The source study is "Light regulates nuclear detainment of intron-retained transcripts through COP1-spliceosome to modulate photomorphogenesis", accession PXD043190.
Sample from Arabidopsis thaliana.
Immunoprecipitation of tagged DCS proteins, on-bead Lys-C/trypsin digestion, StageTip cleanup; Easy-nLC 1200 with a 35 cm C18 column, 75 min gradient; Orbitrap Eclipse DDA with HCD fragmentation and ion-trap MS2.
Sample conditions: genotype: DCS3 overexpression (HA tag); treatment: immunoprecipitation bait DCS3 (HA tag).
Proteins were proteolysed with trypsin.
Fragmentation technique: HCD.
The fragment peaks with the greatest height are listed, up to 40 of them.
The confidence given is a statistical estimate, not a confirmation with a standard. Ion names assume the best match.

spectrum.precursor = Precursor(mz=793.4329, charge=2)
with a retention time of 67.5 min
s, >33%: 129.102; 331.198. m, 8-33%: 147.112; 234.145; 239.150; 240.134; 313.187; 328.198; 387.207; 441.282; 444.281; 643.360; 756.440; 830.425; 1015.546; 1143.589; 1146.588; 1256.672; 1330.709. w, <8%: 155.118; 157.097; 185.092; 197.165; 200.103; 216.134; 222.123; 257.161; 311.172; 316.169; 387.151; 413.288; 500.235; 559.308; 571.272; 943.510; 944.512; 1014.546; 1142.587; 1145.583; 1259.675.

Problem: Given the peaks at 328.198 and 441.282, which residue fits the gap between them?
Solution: Taking the difference yields 113.084, in agreement with leucine or isoleucine (L/I), residue mass 113.084.

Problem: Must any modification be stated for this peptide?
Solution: No, nothing to report.

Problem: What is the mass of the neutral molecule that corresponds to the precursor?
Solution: The m/z less the proton mass (1.00728), all multiplied by 2, is 1584.851 Da.

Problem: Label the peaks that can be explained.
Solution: {"147.112": "y(1) +K", "234.145": "y(2) +S", "331.198": "y(3) +P", "444.281": "y(4) +I", "559.308": "y(5) +D", "387.207": "y(7)²⁺ +VD", "830.425": "y(8) +G", "943.510": "y(9) +I", "1014.546": "y(10) +A", "1145.583": "y(11) +M", "257.161": "b(2) +KQ", "328.198": "b(3) +A", "441.282": "b(4) +I", "643.360": "b(6) +MA", "756.440": "b(7) +I", "1142.587": "b(11)", "129.102": "y(1)-H2O", "216.134": "y(2)-H2O", "313.187": "y(3)-H2O", "239.150": "b(2)-H2O", "240.134": "b(2)-NH3", "311.172": "b(3)-NH3", "413.288": "a(4)", "157.097": "GV internal", "185.092": "PS internal", "200.103": "QA internal", "316.169": "AIM internal", "387.151": "GVDD internal"}

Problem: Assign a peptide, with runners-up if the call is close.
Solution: KQAIMAIGVDDIPSK [very strong, 99%]

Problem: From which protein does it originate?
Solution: D-3-phosphoglycerate dehydrogenase 1, chloroplastic (PGDH1, O49485), residues 569 to 583; number of other genes with the same peptide: 1.